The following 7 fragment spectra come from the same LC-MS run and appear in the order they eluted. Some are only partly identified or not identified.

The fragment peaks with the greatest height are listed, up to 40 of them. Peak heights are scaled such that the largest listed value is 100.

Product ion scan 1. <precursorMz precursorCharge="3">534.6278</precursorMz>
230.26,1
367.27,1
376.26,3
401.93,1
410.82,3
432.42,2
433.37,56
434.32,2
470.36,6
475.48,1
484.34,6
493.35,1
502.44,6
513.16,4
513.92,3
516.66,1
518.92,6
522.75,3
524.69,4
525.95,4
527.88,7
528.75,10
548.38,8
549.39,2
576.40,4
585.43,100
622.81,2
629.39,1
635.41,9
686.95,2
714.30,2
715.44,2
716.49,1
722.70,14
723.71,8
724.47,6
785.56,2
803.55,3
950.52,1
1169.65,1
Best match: (+229.16)-RPYSSFSN(+0.98)GK(+229.16)
How sure: near certain
Competing matches: nothing close
PTMs: a TMT 6/10/11-plex tag on the N-terminus, deamidation on N8 and a TMT 6/10/11-plex tag on K10
Error: +0.0 ppm
Observed mass: 1600.862 Da
Assignments:
585.43	b8++
433.37	y2
528.75	precursor-H2O+++
635.41	y4
548.38	y3
527.88	b7++
484.34	b6++
518.92	b7-H2O++
576.40	b8-H2O++
803.55	b5-NH3
376.26	y1
410.82	b5++
549.39	y3 iso1
434.32	y2 iso1
1169.65	b8

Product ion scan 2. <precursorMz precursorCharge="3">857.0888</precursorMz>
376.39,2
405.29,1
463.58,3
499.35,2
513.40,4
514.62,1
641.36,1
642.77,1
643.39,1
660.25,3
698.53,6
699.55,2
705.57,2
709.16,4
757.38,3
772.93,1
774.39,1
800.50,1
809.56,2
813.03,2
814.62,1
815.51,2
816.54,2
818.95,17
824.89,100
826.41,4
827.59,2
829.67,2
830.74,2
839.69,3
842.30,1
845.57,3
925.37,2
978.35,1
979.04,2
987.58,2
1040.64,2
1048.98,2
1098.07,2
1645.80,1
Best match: (+229.16)-SLS(+79.97)QGSTNSNMLDVQGGAHK(+229.16)
How sure: long shot
Competing matches: (+229.16)-S(+79.97)LSQGSTNSNMLDVQGGAHK(+229.16) (long shot); (+229.16)-SLSQGS(+79.97)TNSNMLDVQGGAHK(+229.16) (long shot); (+229.16)-SLSQGST(+79.97)NSNMLDVQGGAHK(+229.16) (long shot)
Observed mass: 2568.245 Da
Assignments (first sequence):
824.89	precursor-H3PO4+++
698.53	y5
826.41	y6
513.40	y2
709.16	b11++
660.25	b11-H3PO4++
463.58	y7++
699.55	y5 iso1
1040.64	y8
1048.98	b19-H3PO4++
499.35	b3-H3PO4
827.59	y6 iso1
1645.80	b14-H3PO4

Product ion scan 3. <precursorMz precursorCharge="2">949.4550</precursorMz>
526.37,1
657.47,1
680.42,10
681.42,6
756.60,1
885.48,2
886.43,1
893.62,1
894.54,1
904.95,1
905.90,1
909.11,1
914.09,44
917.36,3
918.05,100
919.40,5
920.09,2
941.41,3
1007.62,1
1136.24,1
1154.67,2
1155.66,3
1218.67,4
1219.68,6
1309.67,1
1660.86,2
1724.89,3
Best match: (+229.16)-PGAAMVEM(+15.99)ADGYAVDR
How sure: very likely
Competing matches: nothing close
PTMs: a TMT 6/10/11-plex tag on the N-terminus and oxidation on M8
Error: +2.2 ppm
Observed mass: 1896.895 Da
Assignments:
680.42	y6
681.42	y6 iso1
1218.67	b10
756.60	b6
526.37	b4
657.47	b5

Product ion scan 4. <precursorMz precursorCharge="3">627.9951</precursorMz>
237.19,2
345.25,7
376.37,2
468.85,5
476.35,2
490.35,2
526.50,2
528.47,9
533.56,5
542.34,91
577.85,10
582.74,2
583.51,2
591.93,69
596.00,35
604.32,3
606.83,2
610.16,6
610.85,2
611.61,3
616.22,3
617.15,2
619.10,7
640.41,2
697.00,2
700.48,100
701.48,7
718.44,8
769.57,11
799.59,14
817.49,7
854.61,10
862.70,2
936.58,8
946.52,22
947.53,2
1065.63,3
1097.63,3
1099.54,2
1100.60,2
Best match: (+229.16)-N(+0.98)MQNVEHVPLSLDR
How sure: near certain
Competing matches: nothing close
PTMs: a TMT 6/10/11-plex tag on the N-terminus and deamidation on N1
Error: +0.9 ppm
Observed mass: 1880.963 Da
Assignments:
700.48	y6
542.34	b7++
591.93	b8++
946.52	b6
799.59	y7
769.57	y13++
854.61	b13++
936.58	y8
718.44	b4
817.49	b5
345.25	b1
468.85	y8++
1065.63	y9
604.32	b3
490.35	y4
947.53	b6 iso1
476.35	b2

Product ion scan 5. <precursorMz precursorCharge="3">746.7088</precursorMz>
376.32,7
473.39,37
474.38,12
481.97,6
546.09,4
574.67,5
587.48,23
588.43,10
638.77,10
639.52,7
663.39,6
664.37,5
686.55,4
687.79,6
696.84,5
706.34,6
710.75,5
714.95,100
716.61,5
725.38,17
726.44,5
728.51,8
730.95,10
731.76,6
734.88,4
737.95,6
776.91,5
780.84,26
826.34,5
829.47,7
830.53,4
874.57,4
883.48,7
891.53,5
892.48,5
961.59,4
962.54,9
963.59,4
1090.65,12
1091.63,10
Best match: (+229.16)-AFEEGQAQWDC(+57.02)VNPK(+229.16) selected as M+1
How sure: very likely
Competing matches: (+229.16)-AFEEGQAQ(+0.98)WDC(+57.02)VNPK(+229.16) (long shot)
PTMs: a TMT 6/10/11-plex tag on the N-terminus, carbamidomethylation on C11 and a TMT 6/10/11-plex tag on K15
Observed mass: 2237.105 Da (M+1 peak)
Assignments (first sequence):
473.39	y2
587.48	y3
474.38	y2 iso1
1090.65	b8
1091.63	b8 iso1
588.43	y3 iso1
638.77	b9++ or y8++
962.54	b7
376.32	y1
829.47	y5-NH3
737.95	y10++
706.34	b4
891.53	b6
961.59	y6
830.53	y5-NH3 iso1
963.59	b7 iso1
686.55	y4

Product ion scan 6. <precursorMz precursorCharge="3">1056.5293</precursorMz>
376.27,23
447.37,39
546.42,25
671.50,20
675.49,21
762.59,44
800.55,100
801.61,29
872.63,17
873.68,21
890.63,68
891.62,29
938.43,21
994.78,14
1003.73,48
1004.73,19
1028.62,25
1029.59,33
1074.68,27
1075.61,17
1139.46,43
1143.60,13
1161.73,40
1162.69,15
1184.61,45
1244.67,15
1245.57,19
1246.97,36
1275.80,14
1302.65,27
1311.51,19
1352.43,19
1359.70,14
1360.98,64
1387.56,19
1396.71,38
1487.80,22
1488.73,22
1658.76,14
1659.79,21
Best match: (+229.16)-QLAEEPMDTDQGN(+0.98)SM(+15.99)LSAIQSEVAK(+229.16)
How sure: toss-up
Competing matches: (+229.16)-QLAEEPMDTDQGNSM(+15.99)LSAIQSEVAK(+229.16) selected as M+1 (long shot); (+229.16)-QLAEEPMDTDQ(+0.98)GNSM(+15.99)LSAIQSEVAK(+229.16) (long shot)
Observed mass: 3166.566 Da
Assignments (first sequence):
800.55	b5
890.63	y6
1360.98	b23++
1003.73	y7
1184.61	y20++
762.59	y5
1139.46	b19++
1161.73	y9
447.37	y2
1396.71	b24++
1246.97	b21++
801.61	b5 iso1
891.62	y6 iso1
1302.65	b22-H2O++
1074.68	y8
546.42	y3
1028.62	b7
376.27	y1
1487.80	b11
1488.73	b11 iso1
1659.79	b13
938.43	b15-H2O++
675.49	y4
671.50	b4
1004.73	y7 iso1
1352.43	b23-H2O++
1311.51	b22++
1075.61	y8 iso1
872.63	y6-H2O
1244.67	b9
1162.69	y9 iso1
1359.70	b10
1143.60	b8

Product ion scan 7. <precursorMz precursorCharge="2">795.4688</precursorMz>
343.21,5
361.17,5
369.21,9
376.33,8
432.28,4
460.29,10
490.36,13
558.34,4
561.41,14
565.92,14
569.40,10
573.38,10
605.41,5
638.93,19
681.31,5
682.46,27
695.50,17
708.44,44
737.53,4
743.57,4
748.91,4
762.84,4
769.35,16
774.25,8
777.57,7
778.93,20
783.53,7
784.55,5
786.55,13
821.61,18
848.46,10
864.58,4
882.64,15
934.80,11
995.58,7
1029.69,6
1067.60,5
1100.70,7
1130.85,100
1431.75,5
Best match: LSC(+57.02)VPVLIFANK(+229.16)
How sure: near certain
Competing matches: nothing close
PTMs: carbamidomethylation on C3 and a TMT 6/10/11-plex tag on K12
Error: +1.1 ppm
Observed mass: 1588.923 Da
Assignments:
1130.85	y8
708.44	y4
821.61	y5
695.50	y10++
769.35	b7
882.64	b8
561.41	y3
565.92	y8++
786.55	precursor-H2O++
490.36	y2
934.80	y6
460.29	b4
376.33	y1
1100.70	b10
1029.69	b9
343.21	b3-H2O
361.17	b3
864.58	b8-H2O
432.28	a4

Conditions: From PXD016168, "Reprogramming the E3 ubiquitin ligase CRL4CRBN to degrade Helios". The sample comes from Homo sapiens. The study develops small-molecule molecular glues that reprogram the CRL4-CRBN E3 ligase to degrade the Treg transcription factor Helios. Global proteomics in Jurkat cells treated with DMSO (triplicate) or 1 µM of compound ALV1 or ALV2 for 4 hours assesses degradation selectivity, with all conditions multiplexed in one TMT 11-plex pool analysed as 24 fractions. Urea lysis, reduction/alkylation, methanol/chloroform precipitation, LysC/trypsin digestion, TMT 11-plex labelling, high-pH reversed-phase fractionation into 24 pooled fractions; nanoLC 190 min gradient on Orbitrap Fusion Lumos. Recorded for this sample: run type: fraction series; strain: Jurkat; material: cells; health: T-cell acute lymphoblastic leukemia cell line; time: 4 hours; tmt channels: vehicle (DMSO) x3, ALV1 1 µM, ALV2 1 µM; fraction: 19. Digest: trypsin. Instrument and fragmentation method: Orbitrap Fusion Lumos, CID. Expect fragment mass errors of up to 0.5 m/z.